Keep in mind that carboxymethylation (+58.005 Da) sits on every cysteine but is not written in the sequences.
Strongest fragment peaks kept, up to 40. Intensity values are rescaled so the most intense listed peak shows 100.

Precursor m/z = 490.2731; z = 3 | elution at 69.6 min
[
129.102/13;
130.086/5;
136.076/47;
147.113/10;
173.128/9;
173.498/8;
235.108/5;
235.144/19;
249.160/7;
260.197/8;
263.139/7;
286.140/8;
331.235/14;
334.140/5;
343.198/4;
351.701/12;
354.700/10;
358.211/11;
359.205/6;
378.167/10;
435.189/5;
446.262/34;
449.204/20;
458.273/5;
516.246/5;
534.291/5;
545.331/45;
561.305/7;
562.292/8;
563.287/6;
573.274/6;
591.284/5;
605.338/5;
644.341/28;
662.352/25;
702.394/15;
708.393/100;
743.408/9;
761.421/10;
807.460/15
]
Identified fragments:
y1+ +K: 147.113
y2+ +I: 260.197
y3+ +A: 331.235
y4+ +D: 446.262
y5+ +V: 545.331
y6+ +Y: 708.393
y6++: 354.700
y7+ +V: 807.460
b3+ +VKD: 343.198
b5+ +FA: 561.305
b6+ +T: 662.352
b7+ +V: 761.421
y1-H2O+: 129.102
y1-NH3+: 130.086
b6-H2O+: 644.341
b7-H2O+: 743.408
internal VY-CO: 235.144
internal VY: 263.139
internal VDA: 286.140
internal DFA: 334.140
internal YVD: 378.167
internal DFAT: 435.189
internal YVDA: 449.204
immonium Y: 136.076
Leading candidate: VKDFATVYVDAIK (99%)
Monoisotopic mass: 1467.7973 Da
Mass error: +0.1 ppm
Share of listed intensity explained: 80%
Further peaks fit a co-eluting peptide: YLPFVPSR [z=2] - y3+ 359.205, y4+ 458.273, y5+ 605.338, y6+ 702.394

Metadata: Organism: Sus scrofa. Proteolysis was carried out with trypsin. Measured on Orbitrap Fusion.